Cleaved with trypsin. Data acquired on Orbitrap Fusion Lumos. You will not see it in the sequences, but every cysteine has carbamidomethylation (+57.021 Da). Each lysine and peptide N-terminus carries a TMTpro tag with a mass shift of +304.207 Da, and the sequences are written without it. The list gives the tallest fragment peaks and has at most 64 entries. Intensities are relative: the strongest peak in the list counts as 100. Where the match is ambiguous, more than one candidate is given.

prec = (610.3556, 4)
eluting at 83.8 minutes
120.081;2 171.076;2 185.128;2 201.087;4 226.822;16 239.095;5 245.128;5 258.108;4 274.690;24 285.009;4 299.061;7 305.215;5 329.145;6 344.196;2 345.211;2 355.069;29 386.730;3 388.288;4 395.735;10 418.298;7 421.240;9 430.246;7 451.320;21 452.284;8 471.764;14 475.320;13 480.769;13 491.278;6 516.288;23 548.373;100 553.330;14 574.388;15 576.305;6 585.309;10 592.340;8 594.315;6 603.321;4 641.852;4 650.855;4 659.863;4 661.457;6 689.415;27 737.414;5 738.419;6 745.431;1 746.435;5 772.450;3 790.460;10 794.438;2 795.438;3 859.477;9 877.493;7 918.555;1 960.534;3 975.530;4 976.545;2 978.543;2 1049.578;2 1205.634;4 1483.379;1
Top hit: LGVDTSTASSLLAEQLPK
Certainty: almost certain, 99%
PTMs: only the fixed ones; Error: +0.3 ppm; Explained intensity: 51%; Bond coverage: 12 of 17; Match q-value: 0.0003; Neutral mass: 2437.393 Da
Matched peaks: 548.373 is y2, 689.415 is b4, 274.690 is y2 2+, 451.320 is y1, 574.388 is b3, 475.320 is b2, 790.460 is b5, 859.477 is b6-H2O, 418.298 is b1, 877.493 is b6, 329.145 is internal AEQ, 661.457 is y3, 305.215 is tag ion, 1205.634 is b10-H2O, 258.108 is internal EQ, 201.087 is internal AE, 772.450 is b5-H2O, 960.534 is b7-H2O, 978.543 is b7, 1049.578 is b8, 185.128 is internal LA, 918.555 is y5